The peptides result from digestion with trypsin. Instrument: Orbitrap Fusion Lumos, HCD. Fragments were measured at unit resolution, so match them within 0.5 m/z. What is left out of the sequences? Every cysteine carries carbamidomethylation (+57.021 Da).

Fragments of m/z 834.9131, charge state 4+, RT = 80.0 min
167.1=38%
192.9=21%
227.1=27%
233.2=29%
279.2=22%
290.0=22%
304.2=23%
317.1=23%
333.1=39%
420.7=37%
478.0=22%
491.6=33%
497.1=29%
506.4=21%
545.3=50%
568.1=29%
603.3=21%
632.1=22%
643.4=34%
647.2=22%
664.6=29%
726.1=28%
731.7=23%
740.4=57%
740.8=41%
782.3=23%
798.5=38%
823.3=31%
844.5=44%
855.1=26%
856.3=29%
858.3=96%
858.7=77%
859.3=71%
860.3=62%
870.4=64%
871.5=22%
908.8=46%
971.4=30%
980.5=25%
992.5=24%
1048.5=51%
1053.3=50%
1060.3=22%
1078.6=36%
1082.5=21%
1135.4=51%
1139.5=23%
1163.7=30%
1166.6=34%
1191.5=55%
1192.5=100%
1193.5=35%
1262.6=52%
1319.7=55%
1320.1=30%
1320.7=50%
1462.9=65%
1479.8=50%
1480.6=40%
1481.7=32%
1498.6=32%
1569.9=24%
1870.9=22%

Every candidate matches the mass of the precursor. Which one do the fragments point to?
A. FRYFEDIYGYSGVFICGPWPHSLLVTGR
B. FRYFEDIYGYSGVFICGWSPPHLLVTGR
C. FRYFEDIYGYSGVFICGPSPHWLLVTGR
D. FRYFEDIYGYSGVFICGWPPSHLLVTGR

Best fit: C
Number of matched b and y ions: 16 for A, 16 for B, 19 for C and 16 for D.

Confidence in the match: 99%
Fragment assignments:
mz,ion
333.1,y3
167.1,y3++
545.3,y5
844.5,y7
1078.6,y9
1262.6,y11
632.1,y11++
1319.7,y12
1479.8,y13
740.4,y13++
870.4,y15++
304.2,b2
858.3,b6
971.4,b7
568.1,b8++
1191.5,b9
1498.6,b12
1480.6,y13 13C